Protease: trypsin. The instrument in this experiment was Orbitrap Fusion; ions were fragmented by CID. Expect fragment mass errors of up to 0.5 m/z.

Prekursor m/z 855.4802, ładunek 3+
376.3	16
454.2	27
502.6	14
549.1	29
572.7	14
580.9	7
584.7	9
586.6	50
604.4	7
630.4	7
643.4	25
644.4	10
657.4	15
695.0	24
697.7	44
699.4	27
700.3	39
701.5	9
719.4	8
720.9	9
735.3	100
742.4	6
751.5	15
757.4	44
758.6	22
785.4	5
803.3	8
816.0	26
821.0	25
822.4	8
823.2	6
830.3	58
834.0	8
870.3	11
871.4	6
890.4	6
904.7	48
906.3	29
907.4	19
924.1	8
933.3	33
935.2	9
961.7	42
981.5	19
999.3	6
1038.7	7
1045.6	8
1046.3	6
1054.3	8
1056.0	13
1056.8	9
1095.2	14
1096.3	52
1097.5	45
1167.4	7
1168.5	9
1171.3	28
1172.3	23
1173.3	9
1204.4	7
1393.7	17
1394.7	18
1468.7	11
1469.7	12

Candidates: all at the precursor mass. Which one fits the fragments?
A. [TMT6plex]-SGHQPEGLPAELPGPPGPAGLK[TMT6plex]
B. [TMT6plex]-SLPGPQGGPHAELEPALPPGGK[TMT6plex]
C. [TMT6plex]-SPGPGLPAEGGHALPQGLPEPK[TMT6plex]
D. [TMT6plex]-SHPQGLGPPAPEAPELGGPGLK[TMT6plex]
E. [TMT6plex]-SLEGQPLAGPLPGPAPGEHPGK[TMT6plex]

Candidate D.

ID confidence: 99%
Fragment ions: 376.3: y_1, 454.2: b_2, 502.6: b_8++, 586.6: b_10++, 643.4: y_4, 644.4: y_4 isotope, 697.7: y_12++, 699.4: b_12++, 700.3: y_5, 701.5: y_5 isotope, 719.4: b_5-NH3, 735.3: b_13++, 757.4: y_6, 821.0: y_15-H2O++, 830.3: y_15++, 870.3: y_7, 871.4: y_7 isotope, 904.7: b_16++, 906.3: b_7, 907.4: b_7 isotope, 924.1: b_17-H2O++, 933.3: b_17++, 961.7: b_18++, 981.5: y_8-H2O, 1038.7: b_20++, 1056.0: y_20++, 1095.2: b_21++, 1096.3: y_9, 1167.4: y_10, 1393.7: y_12, 1394.7: y_12 isotope, 1468.7: b_13, 1469.7: b_13 isotope